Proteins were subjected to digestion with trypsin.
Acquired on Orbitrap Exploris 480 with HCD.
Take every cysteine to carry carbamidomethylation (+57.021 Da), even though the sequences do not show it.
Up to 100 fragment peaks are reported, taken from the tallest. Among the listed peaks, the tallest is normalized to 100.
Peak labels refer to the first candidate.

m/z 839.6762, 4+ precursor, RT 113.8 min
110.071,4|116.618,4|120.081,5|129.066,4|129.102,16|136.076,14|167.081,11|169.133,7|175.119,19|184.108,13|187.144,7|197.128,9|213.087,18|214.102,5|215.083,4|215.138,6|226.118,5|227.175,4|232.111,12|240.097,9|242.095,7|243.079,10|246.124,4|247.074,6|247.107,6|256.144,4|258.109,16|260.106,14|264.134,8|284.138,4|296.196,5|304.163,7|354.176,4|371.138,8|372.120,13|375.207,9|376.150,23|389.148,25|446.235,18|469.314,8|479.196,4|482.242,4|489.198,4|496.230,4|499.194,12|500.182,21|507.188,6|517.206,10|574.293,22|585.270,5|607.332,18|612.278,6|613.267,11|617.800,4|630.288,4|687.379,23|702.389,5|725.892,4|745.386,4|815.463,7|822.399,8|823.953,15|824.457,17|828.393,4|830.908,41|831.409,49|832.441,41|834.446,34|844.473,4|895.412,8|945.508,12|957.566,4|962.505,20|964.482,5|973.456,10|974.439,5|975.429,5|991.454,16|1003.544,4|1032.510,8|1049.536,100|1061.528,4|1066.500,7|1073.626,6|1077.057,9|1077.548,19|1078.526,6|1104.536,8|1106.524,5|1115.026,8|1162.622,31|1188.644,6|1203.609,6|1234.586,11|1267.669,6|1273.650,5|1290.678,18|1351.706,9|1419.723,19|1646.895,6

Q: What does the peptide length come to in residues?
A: 28 residues in total.

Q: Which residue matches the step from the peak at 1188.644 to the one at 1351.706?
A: The two peaks differ by 163.062; this matches tyrosine (Y), residue mass 163.063.

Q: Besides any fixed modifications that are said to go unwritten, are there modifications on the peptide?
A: No modification to report.

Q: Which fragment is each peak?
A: {"175.119": "y1", "607.332": "y5", "832.441": "y7", "1073.626": "y9", "1188.644": "y10", "1351.706": "y11", "725.892": "y12++", "1646.895": "y14", "823.953": "y14++", "247.074": "b2", "489.198": "b4", "828.393": "b7", "991.454": "b8", "496.230": "b8++", "1104.536": "b9", "1203.609": "b10", "895.412": "b15-NH3++", "296.196": "int. PVV", "376.150": "int. PDY", "507.188": "int. PDYM", "110.071": "immonium H", "136.076": "immonium Y", "824.457": "y14++ isotope"}

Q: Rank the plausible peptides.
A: MDLEKPNYIVPDYMPVVYDKLPQPPTHR (confident)
Another precursor seems to contribute: QMEQISQFLQAAER/2 at m/z 839.91, with b2 260.106, y2 304.163, b3 389.148, y4 446.235, b4 517.206, y5 574.293, b5 630.288, y6 687.379, y7 834.446, y8 962.505, y9 1049.536, y10 1162.622, y11 1290.678, y12 1419.723